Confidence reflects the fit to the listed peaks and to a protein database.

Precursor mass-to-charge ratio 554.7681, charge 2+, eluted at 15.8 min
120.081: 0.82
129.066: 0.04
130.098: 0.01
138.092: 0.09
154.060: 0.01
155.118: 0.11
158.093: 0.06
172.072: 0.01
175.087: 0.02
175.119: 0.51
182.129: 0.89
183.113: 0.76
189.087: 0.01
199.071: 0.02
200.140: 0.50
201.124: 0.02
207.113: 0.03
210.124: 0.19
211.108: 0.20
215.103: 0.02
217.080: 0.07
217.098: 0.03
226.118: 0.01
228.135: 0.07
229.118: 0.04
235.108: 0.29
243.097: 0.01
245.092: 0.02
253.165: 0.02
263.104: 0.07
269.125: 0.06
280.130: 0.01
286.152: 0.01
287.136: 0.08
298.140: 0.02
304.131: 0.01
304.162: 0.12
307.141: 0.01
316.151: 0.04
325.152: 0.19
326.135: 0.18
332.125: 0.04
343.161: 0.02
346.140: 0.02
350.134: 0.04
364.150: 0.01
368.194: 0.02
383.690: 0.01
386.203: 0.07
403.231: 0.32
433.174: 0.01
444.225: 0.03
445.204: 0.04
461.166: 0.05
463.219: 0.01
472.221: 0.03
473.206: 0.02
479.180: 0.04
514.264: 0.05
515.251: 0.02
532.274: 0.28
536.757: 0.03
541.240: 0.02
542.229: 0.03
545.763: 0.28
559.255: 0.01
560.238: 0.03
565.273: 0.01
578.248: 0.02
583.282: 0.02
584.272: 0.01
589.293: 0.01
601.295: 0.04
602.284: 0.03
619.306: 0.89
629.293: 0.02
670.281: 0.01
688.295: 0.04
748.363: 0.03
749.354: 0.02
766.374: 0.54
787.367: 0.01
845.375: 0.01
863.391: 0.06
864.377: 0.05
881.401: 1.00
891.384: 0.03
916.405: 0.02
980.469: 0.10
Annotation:
y1: 175.119
y2: 304.162
y3: 403.231
y4: 532.274
y5: 619.306
y6: 766.374
y6^2: 383.690
y7: 881.401
y8: 980.469
b2: 228.135
b3: 343.161
y1-17: 158.093
y2-18: 286.152
y2-17: 287.136
y3-17: 386.203
y4-18: 514.264
y4-17: 515.251
y5-18: 601.295
y5-17: 602.284
y6-18: 748.363
y6-17: 749.354
y7-18: 863.391
y7-17: 864.377
b2-18: 210.124
b2-17: 211.108
b3-18: 325.152
b3-17: 326.135
b4-18: 472.221
b4-17: 473.206
b5-18: 559.255
b5-17: 560.238
b6-18: 688.295
b7-18: 787.367
b8-18: 916.405
a2: 200.140
prec-18^2: 545.763
internal SE-28: 189.087
internal SE-18: 199.071
internal EV-28: 201.124
internal FS-28: 207.113
internal VD: 215.103
internal SE: 217.080
internal FS-18: 217.098
internal EV: 229.118
internal FS: 235.108
internal DF: 263.104
internal SEV-18: 298.140
internal SEV: 316.151
internal DFS-18: 332.125
internal FSE-18: 346.140
internal DFS: 350.134
internal FSE: 364.150
internal FSEV: 463.219
internal DFSE: 479.180
imm F: 120.081
ID: QVDFSEVER
Probability: 99%
Lower-ranked matches: none in contention
Calculated monoisotopic mass: 1107.5197 Da | Precursor mass error: +1.8 ppm | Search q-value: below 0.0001 | Source protein: Plasminogen activator inhibitor 1 (SERPINE1, P05121) | Protein's organism: Homo sapiens | Order not shown by the fragments: none

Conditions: The biological source of the sample is Homo sapiens. Recorded for this sample: strain: Panc-1; material: pancreatic ductal adenocarcinoma cells; treatment: pull-down with bait Flag-PAI-1; extract: anti-Flag immunoprecipitate. Proteolytic enzyme: trypsin. Mass spectrometer Q Exactive Plus, fragmentation HCD.